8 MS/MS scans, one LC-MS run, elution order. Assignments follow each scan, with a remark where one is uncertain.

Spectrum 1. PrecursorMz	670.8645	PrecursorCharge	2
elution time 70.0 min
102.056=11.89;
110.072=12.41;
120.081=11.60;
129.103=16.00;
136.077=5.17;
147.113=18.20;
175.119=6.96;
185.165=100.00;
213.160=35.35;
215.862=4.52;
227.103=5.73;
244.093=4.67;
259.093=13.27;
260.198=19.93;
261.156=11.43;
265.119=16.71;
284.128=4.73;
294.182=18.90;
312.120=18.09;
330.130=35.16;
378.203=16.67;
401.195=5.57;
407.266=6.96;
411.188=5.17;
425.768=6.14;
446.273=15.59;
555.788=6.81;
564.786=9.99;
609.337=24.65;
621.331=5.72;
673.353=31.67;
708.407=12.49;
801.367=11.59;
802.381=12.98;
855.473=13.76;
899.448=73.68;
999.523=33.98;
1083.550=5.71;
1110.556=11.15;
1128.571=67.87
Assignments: 147.113: y_1 +K, 261.156: y_3 +GG, 446.273: y_4 +K(cam), 609.337: y_5 +Y, 708.407: y_6 +V, 855.473: y_7 +F, 999.523: y_9 +GS, 1128.571: y_10 +E, 564.786: y_10++, 621.331: y_11++ +I, 213.160: b_2 +VI, 129.103: y_1-H2O, 1110.556: y_10-H2O, 555.788: y_10-H2O++, 185.165: a_2, 102.056: E immonium, 120.081: F immonium, 136.077: Y immonium
What it could be: {"VIEGSFVYK(cam)GGK": "medium"}

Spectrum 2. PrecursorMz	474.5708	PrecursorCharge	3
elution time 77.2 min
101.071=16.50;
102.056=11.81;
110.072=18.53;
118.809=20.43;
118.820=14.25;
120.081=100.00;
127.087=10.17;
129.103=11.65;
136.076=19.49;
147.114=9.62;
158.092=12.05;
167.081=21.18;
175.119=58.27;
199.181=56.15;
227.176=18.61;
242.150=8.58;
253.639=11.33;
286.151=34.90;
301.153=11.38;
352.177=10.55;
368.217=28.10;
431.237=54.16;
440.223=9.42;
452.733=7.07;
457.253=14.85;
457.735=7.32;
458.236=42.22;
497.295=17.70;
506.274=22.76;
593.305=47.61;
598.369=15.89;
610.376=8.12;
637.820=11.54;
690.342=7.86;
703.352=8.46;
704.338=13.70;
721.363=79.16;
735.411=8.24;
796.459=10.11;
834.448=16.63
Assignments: 175.119: y_1 +R, 497.295: y_3 +HK(cam), 610.376: y_4 +I, 796.459: y_5 +W, 637.820: y_9++, 158.092: y_1-NH3, 102.056: E immonium, 110.072: H immonium, 120.081: F immonium, 136.076: Y immonium
What it could be: {"FGEYEWIHK(cam)R": "low", "FGEYEWIH(cam)KR": "very low"}
Localization is not certain.

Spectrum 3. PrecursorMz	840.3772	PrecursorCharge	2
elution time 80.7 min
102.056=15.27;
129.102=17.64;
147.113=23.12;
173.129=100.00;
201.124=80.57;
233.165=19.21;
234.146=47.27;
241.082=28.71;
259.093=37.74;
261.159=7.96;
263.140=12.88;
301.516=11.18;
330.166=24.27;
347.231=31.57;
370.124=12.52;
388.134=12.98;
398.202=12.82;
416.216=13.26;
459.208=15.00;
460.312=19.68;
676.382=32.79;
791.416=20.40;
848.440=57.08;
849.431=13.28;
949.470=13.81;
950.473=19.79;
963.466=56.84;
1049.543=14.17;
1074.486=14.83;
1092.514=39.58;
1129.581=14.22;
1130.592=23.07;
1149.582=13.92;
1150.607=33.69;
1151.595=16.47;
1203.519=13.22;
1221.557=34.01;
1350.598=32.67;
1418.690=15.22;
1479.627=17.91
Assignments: 147.113: y_1 +K, 234.146: y_2 +S, 347.231: y_3 +L, 460.312: y_4 +L, 676.382: y_6 +SE, 791.416: y_7 +N(deam), 848.440: y_8 +G, 963.466: y_9 +D, 1092.514: y_10 +E, 1221.557: y_11 +E, 1350.598: y_12 +E, 1479.627: y_13 +E, 201.124: b_2 +SL, 330.166: b_3 +E, 459.208: b_4 +E, 129.102: y_1-H2O, 416.216: y_8-NH3++, 1074.486: y_10-H2O, 1203.519: y_11-H2O, 173.129: a_2, 241.082: internal EE-H2O, 259.093: internal EE, 370.124: internal EEE-H2O, 388.134: internal EEE, 102.056: E immonium
What it could be: {"SLEEEEDGN(deam)SELLSK": "high"}

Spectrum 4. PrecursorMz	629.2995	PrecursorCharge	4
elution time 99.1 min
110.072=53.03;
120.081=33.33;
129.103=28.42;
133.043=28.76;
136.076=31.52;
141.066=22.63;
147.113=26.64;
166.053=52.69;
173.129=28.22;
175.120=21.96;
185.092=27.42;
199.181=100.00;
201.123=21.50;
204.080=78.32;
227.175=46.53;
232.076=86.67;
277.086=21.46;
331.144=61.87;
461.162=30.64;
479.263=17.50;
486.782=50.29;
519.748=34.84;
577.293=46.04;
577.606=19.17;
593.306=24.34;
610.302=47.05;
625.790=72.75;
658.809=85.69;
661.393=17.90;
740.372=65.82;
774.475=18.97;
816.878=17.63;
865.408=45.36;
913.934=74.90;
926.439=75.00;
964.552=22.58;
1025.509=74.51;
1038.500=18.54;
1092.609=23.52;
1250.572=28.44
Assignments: 175.120: y_1 +R, 519.748: y_8++, 1250.572: y_10 +PD, 625.790: y_10++, 816.878: y_14++, 865.408: y_15++ +P, 913.934: y_16++ +P, 227.175: b_2 +LL, 199.181: a_2, 461.162: internal YC(cam)H, 110.072: H immonium, 120.081: F immonium, 133.043: C(cam) immonium, 136.076: Y immonium
What it could be: {"LLYC(cam)HPPPGIDPDGFQHQHER with an M+1 precursor": "fairly high"}

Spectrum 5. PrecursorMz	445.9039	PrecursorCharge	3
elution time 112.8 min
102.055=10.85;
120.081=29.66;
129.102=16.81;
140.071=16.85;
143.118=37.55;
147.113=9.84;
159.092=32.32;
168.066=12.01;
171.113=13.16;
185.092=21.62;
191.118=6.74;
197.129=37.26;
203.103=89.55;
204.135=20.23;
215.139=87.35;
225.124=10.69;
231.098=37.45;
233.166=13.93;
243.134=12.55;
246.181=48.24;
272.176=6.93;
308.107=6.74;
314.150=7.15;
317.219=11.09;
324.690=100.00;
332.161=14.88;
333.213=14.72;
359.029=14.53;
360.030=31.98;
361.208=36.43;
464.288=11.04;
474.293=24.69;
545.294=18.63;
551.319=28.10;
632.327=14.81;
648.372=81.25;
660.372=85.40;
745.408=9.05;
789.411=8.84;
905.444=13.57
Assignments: 147.113: y_1 +K, 333.213: y_2 +K(cm), 545.294: y_4 +PD, 632.327: y_5 +S, 745.408: y_6 +L, 905.444: y_7 +C(cam), 171.113: b_2 +AV, 129.102: y_1-H2O, 143.118: a_2, 120.081: F immonium
What it could be: {"AVIFC(cam)LSPDK(cm)K": "low"}

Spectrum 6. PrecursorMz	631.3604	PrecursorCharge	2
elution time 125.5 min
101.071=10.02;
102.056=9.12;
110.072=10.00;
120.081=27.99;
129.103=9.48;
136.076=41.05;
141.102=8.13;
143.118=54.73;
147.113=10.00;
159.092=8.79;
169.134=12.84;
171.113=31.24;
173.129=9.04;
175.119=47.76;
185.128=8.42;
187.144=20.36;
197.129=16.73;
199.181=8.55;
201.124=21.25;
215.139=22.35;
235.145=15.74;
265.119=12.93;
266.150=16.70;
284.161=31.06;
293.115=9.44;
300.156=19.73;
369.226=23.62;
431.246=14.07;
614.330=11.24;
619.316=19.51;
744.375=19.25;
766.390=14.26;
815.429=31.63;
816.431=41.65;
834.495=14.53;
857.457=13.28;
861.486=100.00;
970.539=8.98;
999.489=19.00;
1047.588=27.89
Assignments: 175.119: y_1 +R, 861.486: y_7, 431.246: y_7++, 1047.588: y_9 +SV, 215.139: b_2 +IT, 197.129: b_2-H2O, 284.161: b_3-H2O, 187.144: a_2, 102.056: E immonium, 136.076: Y immonium
What it could be: {"ITSVPAELYLR": "low"}

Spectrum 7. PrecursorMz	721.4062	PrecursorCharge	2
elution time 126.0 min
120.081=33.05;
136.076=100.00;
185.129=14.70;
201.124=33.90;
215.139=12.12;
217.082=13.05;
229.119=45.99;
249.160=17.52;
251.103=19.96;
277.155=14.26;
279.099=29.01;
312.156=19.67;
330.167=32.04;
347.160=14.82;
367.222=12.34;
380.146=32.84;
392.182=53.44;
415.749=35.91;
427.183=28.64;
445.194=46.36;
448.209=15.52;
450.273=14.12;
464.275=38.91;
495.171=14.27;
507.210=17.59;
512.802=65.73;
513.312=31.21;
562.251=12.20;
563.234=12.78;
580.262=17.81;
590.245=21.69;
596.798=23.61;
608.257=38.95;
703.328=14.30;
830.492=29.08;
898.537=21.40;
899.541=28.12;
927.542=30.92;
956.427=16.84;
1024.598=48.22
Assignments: 367.222: y_7++, 830.492: y_8 +P, 415.749: y_8++, 927.542: y_9 +P, 464.275: y_9++, 1024.598: y_10 +P, 512.802: y_10++, 185.129: b_2 +AL
What it could be: {"ALMTPPPPPPGLPR with an M+1 precursor": "fairly high"}

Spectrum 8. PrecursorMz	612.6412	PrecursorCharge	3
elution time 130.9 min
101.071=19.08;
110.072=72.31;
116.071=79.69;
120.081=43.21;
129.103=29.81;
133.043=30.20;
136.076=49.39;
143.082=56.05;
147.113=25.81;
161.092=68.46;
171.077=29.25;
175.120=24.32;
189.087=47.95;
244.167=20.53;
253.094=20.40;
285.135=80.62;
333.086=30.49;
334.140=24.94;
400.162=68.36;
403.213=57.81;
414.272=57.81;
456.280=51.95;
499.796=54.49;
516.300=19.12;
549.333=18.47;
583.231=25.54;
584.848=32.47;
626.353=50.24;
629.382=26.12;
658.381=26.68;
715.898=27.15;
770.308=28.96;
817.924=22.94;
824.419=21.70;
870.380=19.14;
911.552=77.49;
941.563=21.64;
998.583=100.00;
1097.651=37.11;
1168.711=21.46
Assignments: 175.120: y_1 +R, 403.213: y_3 +PM, 516.300: y_4 +I, 629.382: y_5 +L, 911.552: y_7 +PK(cam), 456.280: y_7++, 998.583: y_8 +S, 499.796: y_8++, 1097.651: y_9 +V, 549.333: y_9++, 584.848: y_10++ +A, 658.381: y_11++ +F, 715.898: y_12++ +D, 824.419: y_14++ +GC(cam), 189.087: b_2 +ST, 171.077: b_2-H2O, 161.092: a_2, 333.086: internal GC(cam)D, 334.140: internal DFA, 120.081: F immonium, 133.043: C(cam) immonium
What it could be: {"STGC(cam)DFAVSPK(cam)LIPMR": "medium"}

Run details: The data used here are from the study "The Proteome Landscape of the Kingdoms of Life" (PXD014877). Recorded for this sample: organism: Gallus gallus; fraction: high-pH fraction 7. Digestion of the proteins employed trypsin. MS2 spectra: HCD, acquired on Q Exactive.